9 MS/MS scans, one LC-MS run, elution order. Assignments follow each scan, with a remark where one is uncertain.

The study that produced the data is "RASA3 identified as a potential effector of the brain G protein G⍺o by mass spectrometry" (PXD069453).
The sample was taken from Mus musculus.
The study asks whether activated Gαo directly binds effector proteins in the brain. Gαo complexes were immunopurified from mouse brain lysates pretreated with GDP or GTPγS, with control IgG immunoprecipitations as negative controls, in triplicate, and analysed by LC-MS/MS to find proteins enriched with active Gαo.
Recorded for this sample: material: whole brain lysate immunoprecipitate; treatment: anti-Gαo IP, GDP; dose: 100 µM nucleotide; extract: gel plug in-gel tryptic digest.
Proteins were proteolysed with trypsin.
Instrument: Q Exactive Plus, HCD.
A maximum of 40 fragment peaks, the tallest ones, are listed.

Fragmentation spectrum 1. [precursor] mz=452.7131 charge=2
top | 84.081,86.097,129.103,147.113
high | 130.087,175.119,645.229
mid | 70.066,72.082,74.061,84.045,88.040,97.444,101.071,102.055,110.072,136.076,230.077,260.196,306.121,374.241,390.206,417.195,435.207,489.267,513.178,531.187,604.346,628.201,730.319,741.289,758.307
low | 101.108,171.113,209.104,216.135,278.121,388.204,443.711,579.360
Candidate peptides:
1. C(+39.99)GSKDNIK (70%)
Ions assigned: 129.103 = y1-H2O+, 84.081 = Imm-K-NH3, 147.113 = y1+, 86.097 = Imm-L/I, 130.087 = y1-NH3+, 645.229 = b6+, 489.267 = y4+, 531.187 = b5+, 374.241 = y3+, 730.319 = a7+, 628.201 = b6-NH3+, 513.178 = b5-H2O+, 260.196 = y2+, 758.307 = b7+, 230.077 = int(DN), 88.040 = Imm-D, 741.289 = b7-NH3+, 216.135 = int(SK), 443.711 = precursor-H2O++, 101.108 = Imm-K

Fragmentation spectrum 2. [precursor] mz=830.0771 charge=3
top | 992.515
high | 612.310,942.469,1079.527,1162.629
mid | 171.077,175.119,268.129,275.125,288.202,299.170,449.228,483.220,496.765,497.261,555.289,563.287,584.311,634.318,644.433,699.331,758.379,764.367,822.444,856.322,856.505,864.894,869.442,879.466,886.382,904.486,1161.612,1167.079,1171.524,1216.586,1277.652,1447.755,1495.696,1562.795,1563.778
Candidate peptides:
1. AHQDTQRRTSMGGTQQQFVVGR (30%)
2. C(+57.02)KPVMIITEYMENGSLDAFLR via the M+1 peak (5%)
Ions assigned (first sequence): 1079.527 = b19++, 497.261 = b8++, 904.486 = y16++, 175.119 = y1+, 764.367 = b14++

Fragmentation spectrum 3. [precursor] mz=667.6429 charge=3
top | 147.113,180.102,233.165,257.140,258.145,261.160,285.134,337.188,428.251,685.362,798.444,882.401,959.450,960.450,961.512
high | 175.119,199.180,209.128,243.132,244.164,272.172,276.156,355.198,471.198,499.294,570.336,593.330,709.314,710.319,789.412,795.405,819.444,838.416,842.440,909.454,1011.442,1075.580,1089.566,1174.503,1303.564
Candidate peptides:
1. HFADKVEYQ(+0.98)C(+57.02)EGFLEK (99%)
Ions assigned: 285.134 = b2+, 258.145 = y2-H2O+, 257.140 = a2+, 147.113 = y1+, 882.401 = y7+, 471.198 = b4+, 593.330 = y5+, 1011.442 = y8+, 276.156 = y2+, 1174.503 = y9+

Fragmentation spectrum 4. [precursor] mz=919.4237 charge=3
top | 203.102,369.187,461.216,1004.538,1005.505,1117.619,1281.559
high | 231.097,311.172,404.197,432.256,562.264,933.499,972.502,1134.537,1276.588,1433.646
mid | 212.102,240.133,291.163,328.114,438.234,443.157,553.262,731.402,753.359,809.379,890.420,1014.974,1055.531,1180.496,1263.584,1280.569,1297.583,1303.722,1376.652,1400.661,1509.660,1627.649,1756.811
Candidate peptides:
1. TEGDSPAAALSPQMHQ(+0.98)EPVQQDFSGK (80%)
2. TEGDSPAAALSPQ(+0.98)MHQEPVQQDFSGK (5%)
Protein match: Ankyrin-2 (Ank2, Q8C8R3)
Ions assigned (first sequence): 203.102 = a2+, 1005.505 = y9+, 1134.537 = y10+, 231.097 = b2+, 311.172 = int(PAAA), 890.420 = y8-H2O+, 1263.584 = y11+, 809.379 = y7+, 1756.811 = y15+, 553.262 = y5+, 291.163 = y3+, 1400.661 = y12+, 438.234 = y4+, 240.133 = int(PAA)

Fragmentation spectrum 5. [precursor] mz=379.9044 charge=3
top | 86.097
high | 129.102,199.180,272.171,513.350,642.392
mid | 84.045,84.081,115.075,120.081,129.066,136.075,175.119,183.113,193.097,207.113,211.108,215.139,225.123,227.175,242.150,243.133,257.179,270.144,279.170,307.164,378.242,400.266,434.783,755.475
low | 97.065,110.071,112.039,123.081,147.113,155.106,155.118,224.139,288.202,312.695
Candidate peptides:
1. (+42.01)-NLILELKPR (85%)
Protein match: Unconventional myosin-Va (Myo5a, Q99104)
Ions assigned: 86.097 = Imm-L/I, 272.171 = y2+, 642.392 = y5+, 513.350 = y4+, 199.180 = int(LI-CO), 175.119 = y1+, 755.475 = y6+, 378.242 = y6++, 84.081 = Imm-K-NH3, 400.266 = y3+, 227.175 = int(LI), 243.133 = int(LE), 215.139 = int(LE-CO), 242.150 = a2+, 225.123 = int(LE-H2O), 129.066 = a1+, 434.783 = y7++, 84.045 = Imm-E-H2O, 257.179 = y4++, 270.144 = b2+, 312.695 = y5-H2O++

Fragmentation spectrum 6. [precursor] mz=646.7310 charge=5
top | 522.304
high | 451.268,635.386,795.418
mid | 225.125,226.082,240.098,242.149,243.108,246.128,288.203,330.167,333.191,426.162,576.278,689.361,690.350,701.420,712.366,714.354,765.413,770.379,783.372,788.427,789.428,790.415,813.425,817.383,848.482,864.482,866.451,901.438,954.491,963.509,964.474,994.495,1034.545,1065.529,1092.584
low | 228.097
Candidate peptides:
1. (+26.02)-NSKPVHTTILNPHIHLM(+15.99)GDESAC(+57.02)IAYIR (35%)
Ions assigned: 522.304 = y4+, 635.386 = y5+, 795.418 = y6+, 451.268 = y3+, 689.361 = b6+, 866.451 = y7+, 1065.529 = b19-H2O++, 288.203 = y2+, 790.415 = b7+, 817.383 = y14-H2O++, 228.097 = b2+

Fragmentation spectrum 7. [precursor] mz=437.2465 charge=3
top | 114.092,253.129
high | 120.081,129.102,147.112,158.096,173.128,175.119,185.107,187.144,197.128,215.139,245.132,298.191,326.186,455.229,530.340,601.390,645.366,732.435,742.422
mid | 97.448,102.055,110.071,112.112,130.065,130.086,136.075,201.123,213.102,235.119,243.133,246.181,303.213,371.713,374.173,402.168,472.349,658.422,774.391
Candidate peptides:
1. (+26.02)-IWEIPDGGLKR (85%)
Protein match: Coronin-2B (Coro2b, Q8BH44)
Ions assigned: 530.340 = y5+, 742.422 = y7+, 455.229 = b3+, 298.191 = a2+, 645.366 = y6+, 175.119 = y1+, 326.186 = b2+, 102.055 = Imm-E, 112.112 = a1+, 371.713 = y7++, 303.213 = y2+

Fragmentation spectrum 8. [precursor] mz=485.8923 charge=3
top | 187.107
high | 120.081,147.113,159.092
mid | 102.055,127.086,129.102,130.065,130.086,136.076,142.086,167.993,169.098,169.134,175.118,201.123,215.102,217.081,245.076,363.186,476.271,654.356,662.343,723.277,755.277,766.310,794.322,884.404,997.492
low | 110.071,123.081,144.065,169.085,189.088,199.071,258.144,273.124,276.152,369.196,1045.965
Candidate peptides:
1. DVDEIEAWISEK, carrying a sodium ion in place of a proton (+21.982 Da) at an undetermined site (90%)
Protein match: Spectrin alpha chain, non-erythrocytic 1 (Sptan1, P16546)
Ions assigned: 187.107 = a2+, 159.092 = Imm-W, 147.113 = y1+, 363.186 = y3+, 129.102 = y1-H2O+, 245.076 = int(DE), 723.277 = b6+, 476.271 = y4+, 201.123 = int(IS), 217.081 = int(SE), 215.102 = b2+, 130.086 = y1-NH3+, 997.492 = y8+, 884.404 = y7+, 794.322 = b7+, 662.343 = y5+, 102.055 = Imm-E, 258.144 = y2-H2O+, 189.088 = int(SE-CO), 276.152 = y2+, 199.071 = int(SE-H2O)

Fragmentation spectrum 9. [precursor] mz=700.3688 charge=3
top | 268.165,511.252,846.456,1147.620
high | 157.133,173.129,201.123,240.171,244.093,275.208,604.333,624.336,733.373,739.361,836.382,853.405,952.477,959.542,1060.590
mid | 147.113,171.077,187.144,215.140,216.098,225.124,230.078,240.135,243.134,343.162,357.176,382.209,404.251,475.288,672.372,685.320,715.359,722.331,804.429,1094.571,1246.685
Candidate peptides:
1. (+26.02)-LQNELDNVSTLLEEAEKK (90%)
Protein match: Myosin-10 (Myh10, Q61879)
Ions assigned: 1147.620 = y10+, 846.456 = y7+, 511.252 = b4+, 268.165 = b2+, 739.361 = b6+, 853.405 = b7+, 733.373 = y6+, 1060.590 = y9+, 240.171 = a2+, 959.542 = y8+, 952.477 = b8+, 624.336 = b5+, 836.382 = b7-NH3+, 275.208 = y2+, 604.333 = y5+, 244.093 = int(NE), 475.288 = y4+, 147.113 = y1+, 382.209 = b3+, 225.124 = int(EL-H2O), 230.078 = int(DN), 357.176 = int(NEL), 215.140 = int(TL), 1246.685 = y11+, 722.331 = b6-NH3+, 715.359 = y6-H2O+, 243.134 = int(EL), 187.144 = int(TL-CO), 216.098 = int(NE-CO), 404.251 = y3+, 343.162 = int(LDN)